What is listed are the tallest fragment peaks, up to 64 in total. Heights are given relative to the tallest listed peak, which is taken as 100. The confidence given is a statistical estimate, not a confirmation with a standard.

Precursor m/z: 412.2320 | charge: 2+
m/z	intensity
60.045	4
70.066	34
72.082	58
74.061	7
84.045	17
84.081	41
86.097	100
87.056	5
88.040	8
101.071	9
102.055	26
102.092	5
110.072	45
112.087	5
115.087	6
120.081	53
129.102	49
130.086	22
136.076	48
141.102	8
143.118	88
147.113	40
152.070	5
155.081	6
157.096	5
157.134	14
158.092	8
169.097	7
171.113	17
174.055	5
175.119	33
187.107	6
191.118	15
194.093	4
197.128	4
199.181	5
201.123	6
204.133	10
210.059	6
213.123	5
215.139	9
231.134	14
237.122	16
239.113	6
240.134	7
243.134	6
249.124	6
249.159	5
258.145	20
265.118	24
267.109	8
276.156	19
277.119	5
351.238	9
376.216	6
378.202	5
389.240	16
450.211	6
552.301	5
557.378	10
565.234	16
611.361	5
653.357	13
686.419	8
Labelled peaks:
ion	m/z
y1 +K	147.113
y2 +E	276.156
y3 +L	389.240
y4 +Y	552.301
y5 +T	653.357
b2 +AV	171.113
y1-H2O	129.102
y1-NH3	130.086
y2-H2O	258.145
a2	143.118
int(VT)	201.123
int(LE-CO)	215.139
int(TY-CO)	237.122
int(LE)	243.134
int(TY)	265.118
int(TYL)	378.202
imm V	72.082
imm T	74.061
imm E-H2O	84.045
imm K-NH3	84.081
imm L/I	86.097
imm E	102.055
imm Y	136.076
First choice: AVTYLEK, confident
Modifications: none
Precursor error: +0.9 ppm
Bond coverage: 5 of 6
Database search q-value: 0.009
Protein match: TEP1-F (tep-1, Q7YTU0)

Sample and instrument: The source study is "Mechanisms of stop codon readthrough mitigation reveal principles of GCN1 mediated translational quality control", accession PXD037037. The study's record names Caenorhabditis elegans and Homo sapiens. Protein cleavage by trypsin. The instrument was Q Exactive HF, and the fragmentation method was HCD.